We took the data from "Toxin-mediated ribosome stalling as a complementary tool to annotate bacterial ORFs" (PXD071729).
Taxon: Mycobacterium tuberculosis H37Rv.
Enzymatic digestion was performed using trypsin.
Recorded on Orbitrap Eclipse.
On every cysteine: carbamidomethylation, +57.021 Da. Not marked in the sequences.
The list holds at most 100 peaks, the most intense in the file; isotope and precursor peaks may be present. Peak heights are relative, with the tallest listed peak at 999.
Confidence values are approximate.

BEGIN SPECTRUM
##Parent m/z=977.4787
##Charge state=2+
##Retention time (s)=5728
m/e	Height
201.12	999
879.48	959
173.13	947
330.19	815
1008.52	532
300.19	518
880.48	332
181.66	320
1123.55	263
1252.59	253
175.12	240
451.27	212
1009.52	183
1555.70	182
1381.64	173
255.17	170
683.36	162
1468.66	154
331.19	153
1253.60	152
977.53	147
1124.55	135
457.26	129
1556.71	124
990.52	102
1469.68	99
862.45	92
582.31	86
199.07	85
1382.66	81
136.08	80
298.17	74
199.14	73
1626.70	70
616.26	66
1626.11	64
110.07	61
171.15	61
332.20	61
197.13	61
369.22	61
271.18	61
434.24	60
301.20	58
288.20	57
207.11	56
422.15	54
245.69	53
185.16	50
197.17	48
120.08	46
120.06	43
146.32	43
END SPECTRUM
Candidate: SLVVSSEEDEPVTMYLR (prob. 99%)
Mods: none
Chemical formula: C84H136N20O31S
Calculated mass: 1952.9401 Da
Mass error: +1.4 ppm
Share of listed intensity explained: 73%
Bond coverage: 14 of 16
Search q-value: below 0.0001
Protein: DNA-directed RNA polymerase subunit alpha (rpoA, P9WGZ1)
Position in protein: 82-98
Protein's organism: Mycobacterium tuberculosis
Observed mass: 1952.943 Da
Residues whose order the peaks leave open: S1-L2, P11-V12
Ions assigned:
| m/z | ion |
|---|---|
| 136.08 | Y immonium |
| 171.15 | int VV-CO |
| 173.13 | a2 |
| 175.12 | y1 |
| 197.13 | int PV |
| 199.14 | int VV |
| 201.12 | b2 |
| 271.18 | y2-NH3 |
| 288.20 | y2 |
| 298.17 | int PVT |
| 300.19 | b3 |
| 434.24 | y3-NH3 |
| 451.27 | y3 |
| 582.31 | y4 |
| 683.36 | y5 |
| 862.45 | y7-NH3 |
| 879.48 | y7 |
| 880.48 | y7 isotope |
| 990.52 | y8-H2O |
| 1008.52 | y8 |
| 1009.52 | y8 isotope |
| 1123.55 | y9 |
| 1124.55 | y9 isotope |
| 1252.59 | y10 |
| 1253.60 | y10 isotope |
| 1381.64 | y11 |
| 1468.66 | y12 |
| 1469.68 | y12 isotope |
| 1555.70 | y13 |
| 1556.71 | y13 isotope |